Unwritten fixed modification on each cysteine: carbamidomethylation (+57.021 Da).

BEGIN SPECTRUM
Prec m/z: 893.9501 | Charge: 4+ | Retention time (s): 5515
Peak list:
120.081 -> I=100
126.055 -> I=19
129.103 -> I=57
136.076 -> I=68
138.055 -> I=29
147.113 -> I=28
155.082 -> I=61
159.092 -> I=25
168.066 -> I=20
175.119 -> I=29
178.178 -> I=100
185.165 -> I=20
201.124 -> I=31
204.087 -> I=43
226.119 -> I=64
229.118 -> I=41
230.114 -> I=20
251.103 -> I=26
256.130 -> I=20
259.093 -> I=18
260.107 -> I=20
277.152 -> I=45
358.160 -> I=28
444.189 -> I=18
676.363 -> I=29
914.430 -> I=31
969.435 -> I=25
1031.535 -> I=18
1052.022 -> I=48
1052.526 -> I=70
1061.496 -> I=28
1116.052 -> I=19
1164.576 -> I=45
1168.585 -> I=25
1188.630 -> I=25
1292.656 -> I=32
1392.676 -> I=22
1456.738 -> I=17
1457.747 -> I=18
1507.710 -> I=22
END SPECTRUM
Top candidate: VEEIWQEFLAPGAPSAINLDSHSYEITSQNVK, 90%
PTMs: none; Molecular formula: C160H242N40O53; Precursor mass error: +6.8 ppm; Share of listed intensity explained: 66%; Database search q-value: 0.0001; Observed mass: 3571.771 Da; Residues whose order the peaks leave open: V1-E2, I4-E7, L9-A10, G12-A13, P14-L19, S21-H22, S23-I26, T27-V31
Peak identities: imm. F at 120.08; y1-H2O at 129.10; imm. Y at 136.08; y1 at 147.11; int PG at 155.08; imm. W at 159.09; a2 at 201.12; int APG at 226.12; b2 at 229.12; int SY at 251.10; int APS at 256.13; int EE at 259.09; b3 at 358.16; int WQE at 444.19; y6 at 676.36; b7 at 914.43; y19 2+ at 1052.02; y19 2+ 13C at 1052.53; b8 at 1061.50; y21 2+ at 1116.05; y22 2+ at 1164.58; y10 at 1168.59; y12 at 1392.68; y13 at 1507.71

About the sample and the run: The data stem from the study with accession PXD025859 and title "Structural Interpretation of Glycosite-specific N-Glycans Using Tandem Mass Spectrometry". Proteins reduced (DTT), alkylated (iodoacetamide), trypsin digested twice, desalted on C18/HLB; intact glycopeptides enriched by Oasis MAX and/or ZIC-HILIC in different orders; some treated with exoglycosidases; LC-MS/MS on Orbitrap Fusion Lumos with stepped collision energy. Sample conditions: organism: Mus musculus; material: brain; treatment: hexosaminidase. The proteins underwent trypsin digestion. The measurements used Orbitrap Fusion Lumos as the mass spectrometer and HCD for fragmentation.